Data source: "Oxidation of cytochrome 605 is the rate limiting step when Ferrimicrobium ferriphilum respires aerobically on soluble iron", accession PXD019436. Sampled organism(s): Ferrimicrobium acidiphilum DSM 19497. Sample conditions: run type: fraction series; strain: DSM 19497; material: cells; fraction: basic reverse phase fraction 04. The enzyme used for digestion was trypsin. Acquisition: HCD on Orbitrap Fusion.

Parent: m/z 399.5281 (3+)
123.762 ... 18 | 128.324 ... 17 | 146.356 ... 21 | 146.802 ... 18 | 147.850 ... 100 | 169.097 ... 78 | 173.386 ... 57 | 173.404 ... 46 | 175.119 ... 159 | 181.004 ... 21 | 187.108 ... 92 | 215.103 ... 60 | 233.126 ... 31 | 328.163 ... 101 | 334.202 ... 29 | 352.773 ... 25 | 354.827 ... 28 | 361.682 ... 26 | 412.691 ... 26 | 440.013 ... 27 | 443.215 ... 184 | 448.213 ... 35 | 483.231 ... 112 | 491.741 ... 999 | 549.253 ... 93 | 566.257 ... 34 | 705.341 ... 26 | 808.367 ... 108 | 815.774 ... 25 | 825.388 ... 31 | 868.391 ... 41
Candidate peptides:
#1 VDPYREFDR: 99%
Calculated mass: 1195.5622 Da | Mass error: +0.2 ppm | Explained intensity: 75% | Cleavages seen: 6 of 8 | Protein's organism: Ferrimicrobium acidiphilum | Observed mass: 1195.562 Da | Order taken from the database: E6-D8
Ion assignments:
491.741: y7^2+
443.215: y6^2+
175.119: y1
483.231: y7-NH3^2+
808.367: PYREFD internal
328.163: y7^3+
549.253: y8^2+
187.108: a2
215.103: b2
868.391: y6-NH3
566.257: y4
361.682: y5^2+